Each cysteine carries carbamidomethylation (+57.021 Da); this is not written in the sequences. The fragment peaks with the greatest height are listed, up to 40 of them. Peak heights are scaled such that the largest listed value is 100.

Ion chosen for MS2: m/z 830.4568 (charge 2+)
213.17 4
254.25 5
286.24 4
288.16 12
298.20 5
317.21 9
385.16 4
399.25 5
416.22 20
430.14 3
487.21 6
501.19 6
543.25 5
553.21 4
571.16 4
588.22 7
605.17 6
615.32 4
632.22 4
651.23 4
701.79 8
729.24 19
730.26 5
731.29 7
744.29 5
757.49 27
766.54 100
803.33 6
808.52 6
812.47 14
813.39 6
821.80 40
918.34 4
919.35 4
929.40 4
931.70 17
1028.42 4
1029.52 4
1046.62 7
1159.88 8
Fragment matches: y3 at 416.22, y5 at 632.22, y6 at 731.29, y8 at 931.70, y9 at 1046.62, b4 at 501.19, b6 at 729.24, b8 at 929.40, y2-NH3 at 286.24, y3-NH3 at 399.25, y5-NH3 at 615.32, b2-H2O at 213.17, a3 at 317.21, y7-H2O or b7-H2O at 812.47, prec-H2O^2 at 821.80, b6 13C at 730.26
Proposed peptides:
- ETNRIDTVVSELRK | 99%
Modified residues: none
Chemical formula: C69H122N22O25
Calculated monoisotopic mass: 1658.8951 Da
Error: +2.3 ppm
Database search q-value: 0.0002
Protein match: 3-phosphoshikimate 1-carboxyvinyltransferase (aroA, P20691)
Protein positions: 340-353
Order taken from the database: E1-R4, T7-V8, S10-E11, L12-K14

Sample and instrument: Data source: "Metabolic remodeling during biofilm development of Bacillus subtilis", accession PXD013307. The biological material was derived from Bacillus subtilis subsp. subtilis NCIB 3610 = ATCC 6051 = DSM 10. Experimental condition: strain: NCIB 3610; material: pellicle biofilm cells; time: 28 h. The sample was digested using trypsin. Ions fragmented via HCD. Fragments were measured at unit resolution, so match them within 0.5 m/z.